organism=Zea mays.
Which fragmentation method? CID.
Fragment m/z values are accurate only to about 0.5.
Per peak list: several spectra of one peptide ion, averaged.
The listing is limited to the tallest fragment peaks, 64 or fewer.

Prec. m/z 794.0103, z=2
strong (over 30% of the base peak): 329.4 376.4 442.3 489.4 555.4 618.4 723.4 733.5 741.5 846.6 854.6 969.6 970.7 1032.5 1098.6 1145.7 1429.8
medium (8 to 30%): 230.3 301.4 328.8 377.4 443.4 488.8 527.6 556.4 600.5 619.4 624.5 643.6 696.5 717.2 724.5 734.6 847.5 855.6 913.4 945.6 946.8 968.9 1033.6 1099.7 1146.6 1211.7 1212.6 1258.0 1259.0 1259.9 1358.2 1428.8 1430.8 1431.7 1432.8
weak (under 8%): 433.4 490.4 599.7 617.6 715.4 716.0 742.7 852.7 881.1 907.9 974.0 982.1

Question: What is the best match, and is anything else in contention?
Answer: [+229.1629]-VLLSVLDELK[+229.1629]
Probability: 0.99

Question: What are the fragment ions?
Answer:
- 301.4: a1
- 329.4: b1
- 376.4: y1
- 377.4: y1 iso1
- 442.3: b2
- 443.4: b2 iso1
- 489.4: y2
- 490.4: y2 iso1
- 555.4: b3
- 556.4: b3 iso1
- 618.4: y3
- 619.4: y3 iso1
- 624.5: b4-H2O
- 715.4: y4-H2O
- 733.5: y4
- 734.6: y4 iso1
- 741.5: b5
- 742.7: b5 iso1
- 846.6: y5
- 847.5: y5 iso1
- 854.6: b6
- 945.6: y6
- 946.8: y6 iso1
- 969.6: b7
- 970.7: b7 iso1
- 1032.5: y7
- 1033.6: y7 iso1
- 1098.6: b8
- 1099.7: b8 iso1
- 1145.7: y8
- 1146.6: y8 iso1
- 1211.7: b9
- 1212.6: b9 iso1

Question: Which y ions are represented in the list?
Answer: y1, y2, y3, y4, y5, y6, y7 and y8.

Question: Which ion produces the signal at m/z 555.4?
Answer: What appears at m/z 555.4 is b3, namely the first 3 residues (VLL), charge 1+.

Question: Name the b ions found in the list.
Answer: b1, b2, b3, b5, b6, b7, b8 and b9.